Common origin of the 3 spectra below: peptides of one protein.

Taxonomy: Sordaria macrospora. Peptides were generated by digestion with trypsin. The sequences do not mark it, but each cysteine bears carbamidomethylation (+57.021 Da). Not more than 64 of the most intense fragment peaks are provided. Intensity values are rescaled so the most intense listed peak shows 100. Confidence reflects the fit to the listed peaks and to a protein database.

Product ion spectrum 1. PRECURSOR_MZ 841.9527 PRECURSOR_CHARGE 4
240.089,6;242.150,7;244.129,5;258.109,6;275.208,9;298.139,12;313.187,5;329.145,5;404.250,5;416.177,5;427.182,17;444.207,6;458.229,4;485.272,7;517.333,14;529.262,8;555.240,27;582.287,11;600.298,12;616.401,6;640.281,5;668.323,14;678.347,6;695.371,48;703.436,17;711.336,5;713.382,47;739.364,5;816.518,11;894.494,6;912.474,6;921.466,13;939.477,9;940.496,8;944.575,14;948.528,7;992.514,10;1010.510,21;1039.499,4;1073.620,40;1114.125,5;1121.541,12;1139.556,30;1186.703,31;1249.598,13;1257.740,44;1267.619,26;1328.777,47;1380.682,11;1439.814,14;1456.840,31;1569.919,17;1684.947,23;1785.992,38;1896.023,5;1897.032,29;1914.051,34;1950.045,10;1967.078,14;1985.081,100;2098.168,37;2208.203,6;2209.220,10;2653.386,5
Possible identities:
1. EVDKQLPEAEQLAQTDIQAAIEQLSVLEKK: 0.99
Marked peaks: 242.15 -> int. QL; 244.13 -> int. DK; 258.11 -> int. EQ; 275.21 -> y2; 298.14 -> int. PEA; 313.19 -> int. QLA; 329.15 -> int. AEQ; 404.25 -> y3; 416.18 -> int. AQTD; 427.18 -> int. PEAE; 485.27 -> int. DKQL; 517.33 -> y4; 555.24 -> int. PEAEQ; 582.29 -> b5-H2O; 600.30 -> b5; 616.40 -> y5; 668.32 -> int. PEAEQL; 695.37 -> b6-H2O; 703.44 -> y6; 713.38 -> b6; 816.52 -> y7; 921.47 -> b8-H2O; 939.48 -> b8; 944.58 -> y8; 948.53 -> y17-H2O++; 1010.51 -> b9; 1073.62 -> y9; 1121.54 -> b10-H2O; 1139.56 -> b10; 1186.70 -> y10; 1249.60 -> b11-H2O; 1257.74 -> y11; 1267.62 -> b11; 1328.78 -> y12; 1439.81 -> y13-NH3; 1456.84 -> y13; 1569.92 -> y14; 1684.95 -> y15; 1785.99 -> y16; 1897.03 -> y17-NH3; 1914.05 -> y17; 1967.08 -> y18-H2O; 1985.08 -> y18; 2098.17 -> y19; 2208.20 -> y20-H2O; 2209.22 -> y20-NH3

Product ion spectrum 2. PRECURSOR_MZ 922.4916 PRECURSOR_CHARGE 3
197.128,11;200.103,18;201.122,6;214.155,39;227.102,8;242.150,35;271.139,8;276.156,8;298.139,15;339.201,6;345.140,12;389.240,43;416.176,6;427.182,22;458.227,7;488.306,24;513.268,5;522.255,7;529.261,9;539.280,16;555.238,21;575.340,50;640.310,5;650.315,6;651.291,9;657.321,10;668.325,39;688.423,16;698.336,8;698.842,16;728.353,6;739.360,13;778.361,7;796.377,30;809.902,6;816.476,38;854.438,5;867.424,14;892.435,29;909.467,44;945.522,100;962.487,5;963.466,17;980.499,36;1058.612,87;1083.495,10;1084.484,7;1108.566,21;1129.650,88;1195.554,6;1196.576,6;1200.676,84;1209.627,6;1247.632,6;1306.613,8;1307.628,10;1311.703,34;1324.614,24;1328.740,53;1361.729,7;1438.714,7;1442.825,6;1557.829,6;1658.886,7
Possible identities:
1. QLPEAEQLAQTDIQAAIEQLSVLEK: 0.99
Marked peaks: 200.10 -> int. AQ; 201.12 -> int. LS; 214.16 -> a2; 227.10 -> int. PE; 242.15 -> b2; 271.14 -> int. QAA; 276.16 -> y2; 298.14 -> int. PEA; 339.20 -> b3; 345.14 -> int. QTD; 389.24 -> y3; 416.18 -> int. AQTD; 427.18 -> int. PEAE; 458.23 -> int. QTDI; 488.31 -> y4; 522.26 -> b5-NH3; 539.28 -> b5; 555.24 -> int. PEAEQ; 575.34 -> y5; 650.32 -> b6-H2O; 651.29 -> b6-NH3; 668.33 -> b6; 688.42 -> y6; 778.36 -> b7-H2O; 796.38 -> b7; 816.48 -> y7; 892.44 -> b8-NH3; 909.47 -> b8; 945.52 -> y8; 962.49 -> b9-H2O; 963.47 -> b9-NH3; 980.50 -> b9; 1058.61 -> y9; 1108.57 -> b10; 1129.65 -> y10; 1200.68 -> y11; 1209.63 -> b11; 1306.61 -> b12-H2O; 1307.63 -> b12-NH3; 1311.70 -> y12-NH3; 1324.61 -> b12; 1328.74 -> y12

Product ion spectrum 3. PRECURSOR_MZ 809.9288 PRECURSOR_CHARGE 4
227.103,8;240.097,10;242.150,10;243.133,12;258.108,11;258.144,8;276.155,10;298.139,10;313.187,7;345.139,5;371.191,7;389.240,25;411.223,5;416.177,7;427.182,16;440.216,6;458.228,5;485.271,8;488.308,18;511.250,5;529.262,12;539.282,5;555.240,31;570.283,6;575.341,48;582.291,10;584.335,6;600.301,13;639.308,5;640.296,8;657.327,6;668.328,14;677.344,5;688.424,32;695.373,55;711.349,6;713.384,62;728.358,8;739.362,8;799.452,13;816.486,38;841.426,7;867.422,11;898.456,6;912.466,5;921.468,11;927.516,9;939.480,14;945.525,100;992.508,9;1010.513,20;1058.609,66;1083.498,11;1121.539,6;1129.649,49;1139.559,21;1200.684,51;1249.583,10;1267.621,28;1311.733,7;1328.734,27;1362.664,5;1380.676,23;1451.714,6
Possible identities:
1. EVDKQLPEAEQLAQTDIQAAIEQLSVLEK: 0.99
Marked peaks: 227.10 -> int. PE; 240.10 -> int. EQ-H2O; 242.15 -> int. QL; 243.13 -> int. IE; 258.11 -> int. EQ; 258.14 -> y2-H2O; 276.16 -> y2; 298.14 -> int. PEA; 313.19 -> int. QLA; 345.14 -> int. QTD; 371.19 -> int. EQL; 389.24 -> y3; 411.22 -> int. LPEA; 416.18 -> int. AQTD; 427.18 -> int. PEAE; 458.23 -> int. QTDI; 485.27 -> int. DKQL; 488.31 -> y4; 555.24 -> int. PEAEQ; 570.28 -> b10++; 575.34 -> y5; 582.29 -> b5-H2O; 600.30 -> b5; 668.33 -> int. PEAEQL; 688.42 -> y6; 695.37 -> b6-H2O; 713.38 -> b6; 799.45 -> y7-NH3; 816.49 -> y7; 921.47 -> b8-H2O; 927.52 -> y8-H2O; 939.48 -> b8; 945.53 -> y8; 992.51 -> b9-H2O; 1010.51 -> b9; 1058.61 -> y9; 1121.54 -> b10-H2O; 1129.65 -> y10; 1139.56 -> b10; 1200.68 -> y11; 1267.62 -> b11; 1328.73 -> y12

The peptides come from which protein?
PCI domain-containing protein (SMACR_04308, A0A8S9A2G9).

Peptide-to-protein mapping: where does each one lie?
EVDKQLPEAEQLAQTDIQAAIEQLSVLEK (15-43), EVDKQLPEAEQLAQTDIQAAIEQLSVLEKK (15-44), QLPEAEQLAQTDIQAAIEQLSVLEK (19-43).

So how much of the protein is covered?
6%, that is 30 of 494 residues.